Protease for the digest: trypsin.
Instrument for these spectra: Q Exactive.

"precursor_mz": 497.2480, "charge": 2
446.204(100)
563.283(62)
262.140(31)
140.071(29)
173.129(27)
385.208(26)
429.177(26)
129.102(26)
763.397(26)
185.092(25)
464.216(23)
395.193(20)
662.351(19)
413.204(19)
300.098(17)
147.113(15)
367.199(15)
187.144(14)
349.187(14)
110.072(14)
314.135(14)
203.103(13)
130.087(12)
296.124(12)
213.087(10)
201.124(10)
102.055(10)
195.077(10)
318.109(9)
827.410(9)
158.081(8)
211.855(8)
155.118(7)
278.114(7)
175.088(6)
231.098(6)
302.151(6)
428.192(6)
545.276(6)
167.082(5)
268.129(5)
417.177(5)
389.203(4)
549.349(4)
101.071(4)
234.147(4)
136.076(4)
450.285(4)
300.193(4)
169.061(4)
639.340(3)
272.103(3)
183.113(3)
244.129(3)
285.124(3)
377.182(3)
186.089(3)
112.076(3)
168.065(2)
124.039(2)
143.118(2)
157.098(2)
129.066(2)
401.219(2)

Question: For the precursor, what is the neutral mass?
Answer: 992.481 Da, obtained as 2 × (m/z − 1.00728).

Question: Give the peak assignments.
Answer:
147.113  y1 +K
262.140  y2 +D
464.216  y3 +W[Oxidation]
563.283  y4 +V
662.351  y5 +V
763.397  y6 +T
231.098  b2 +ET
129.102  y1-H2O
130.087  y1-NH3
244.129  y2-H2O
446.204  y3-H2O
545.276  y4-H2O
213.087  b2-H2O
314.135  b3-H2O
413.204  b4-H2O
102.055  a1
203.103  a2
173.129  internal TV-CO
183.113  internal TV-H2O
201.124  internal TV
300.193  internal TVV
302.151  internal VW[Oxidation]
318.109  internal W[Oxidation]D
401.219  internal VVW[Oxidation]
417.177  internal VW[Oxidation]D

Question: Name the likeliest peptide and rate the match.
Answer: ETTVVW[Oxidation]DK, 90%

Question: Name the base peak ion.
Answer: The peak at m/z 446.204 belongs to y3-H2O, i.e. the last 3 residues (WDK), charge 1+ after loss of water.

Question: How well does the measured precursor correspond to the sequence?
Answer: Using the theoretical m/z of 497.2480, one obtains an error of 0.0 ppm.

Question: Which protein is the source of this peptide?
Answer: Glycerol kinase (glpK, P18157), residues 83 to 90.